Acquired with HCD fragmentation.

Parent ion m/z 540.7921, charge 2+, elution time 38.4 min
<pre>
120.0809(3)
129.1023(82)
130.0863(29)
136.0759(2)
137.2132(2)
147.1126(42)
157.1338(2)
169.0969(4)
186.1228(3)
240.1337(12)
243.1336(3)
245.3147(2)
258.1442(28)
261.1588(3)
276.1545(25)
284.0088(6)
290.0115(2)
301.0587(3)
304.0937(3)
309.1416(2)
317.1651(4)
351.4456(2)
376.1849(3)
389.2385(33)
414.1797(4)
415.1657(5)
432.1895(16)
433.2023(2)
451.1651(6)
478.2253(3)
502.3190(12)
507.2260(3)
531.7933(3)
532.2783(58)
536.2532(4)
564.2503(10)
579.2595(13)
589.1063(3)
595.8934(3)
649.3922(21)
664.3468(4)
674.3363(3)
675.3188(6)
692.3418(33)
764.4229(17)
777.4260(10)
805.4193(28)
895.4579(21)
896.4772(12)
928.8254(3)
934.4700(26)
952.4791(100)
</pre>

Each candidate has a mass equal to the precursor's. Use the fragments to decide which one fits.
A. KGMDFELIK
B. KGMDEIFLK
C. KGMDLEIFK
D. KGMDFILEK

It's D: KGMDFILEK. In terms of matched b and y ions, the counts are 11 for A, 9 for B, 9 for C and 15 for D.

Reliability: 0.99
Identified fragments: 120.08 -> immonium F, 129.10 -> y1-H2O, 130.09 -> y1-NH3, 147.11 -> y1, 169.10 -> b2-NH3, 186.12 -> b2, 243.13 -> int. LE, 258.14 -> y2-H2O, 261.16 -> int. FI, 276.15 -> y2, 304.09 -> int. GMD, 317.17 -> b3, 376.18 -> int. DFI, 389.24 -> y3, 414.18 -> b4-H2O, 415.17 -> b4-NH3, 432.19 -> b4, 451.17 -> int. GMDF, 502.32 -> y4, 507.23 -> int. MDFI, 532.28 -> prec-NH3^2+, 579.26 -> b5, 649.39 -> y5, 664.35 -> a6, 674.34 -> b6-H2O, 675.32 -> b6-NH3, 692.34 -> b6, 764.42 -> y6, 777.43 -> a7, 805.42 -> b7, 895.46 -> y7, 934.47 -> b8, 952.48 -> y8